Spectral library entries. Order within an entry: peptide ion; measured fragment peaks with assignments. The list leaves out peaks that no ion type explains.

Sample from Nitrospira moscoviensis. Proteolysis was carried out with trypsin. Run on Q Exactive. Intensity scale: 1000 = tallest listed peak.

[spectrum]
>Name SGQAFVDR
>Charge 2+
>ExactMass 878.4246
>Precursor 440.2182
72.081 579 immonium V
84.045 228 immonium Q-NH3
101.071 526 immonium Q
112.087 146 immonium R-NH3
117.066 107 a2
120.080 1000 immonium F
145.060 295 b2
158.092 77 y1-NH3
175.118 894 y1
273.118 161 b3
290.143 76 y2
359.185 113 y6-H2O(2+)
389.211 151 y3
536.280 269 y4
607.320 281 y5
Confidence: 0.99

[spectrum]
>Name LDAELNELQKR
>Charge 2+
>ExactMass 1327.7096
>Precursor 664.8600
102.055 182 immonium E
175.119 600 y1
201.122 368 a2
229.117 1000 b2
300.154 474 b3
303.215 290 y2
316.112 405 int(DAE)
506.276 240 y8-H2O(2+)
550.802 369 y9(2+)
673.398 236 y5
787.441 972 y6
900.515 475 y7
1100.601 313 y9
Confidence: 0.99

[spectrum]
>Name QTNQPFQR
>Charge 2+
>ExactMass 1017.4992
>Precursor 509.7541
74.060 117 immonium T
84.045 262 immonium Q-NH3
101.071 354 a1
120.081 174 immonium F
158.090 75 y1-NH3
175.118 510 y1
212.102 206 b2-H2O
213.086 133 b2-NH3
286.149 149 y2-NH3
303.176 182 y2
326.145 102 b3-H2O
327.130 151 b3-NH3
344.154 114 b3
450.243 97 y3
454.197 93 b4-H2O
500.749 349 precursor-H2O(2+)
530.270 127 y4-NH3
547.295 1000 y4
658.328 99 y5-NH3
789.392 240 y6
Confidence: 0.99

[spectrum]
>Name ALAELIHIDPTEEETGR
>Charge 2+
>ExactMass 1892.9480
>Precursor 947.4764
175.118 129 y1
185.128 145 b2
201.086 135 int(AE)
223.155 139 int(IH-CO)
251.149 95 int(IH)
256.164 96 b3
314.169 172 int(LAE)
333.187 171 y3
357.210 129 a4
385.205 423 b4
470.295 155 a5
498.289 290 b5
591.276 91 y5
611.373 99 b6
642.292 204 y11(2+)
748.435 231 b7
918.412 1000 y8
976.544 103 b9
1033.437 358 y9
1146.527 277 y10
1283.590 520 y11
1396.651 198 y12
Confidence: 0.99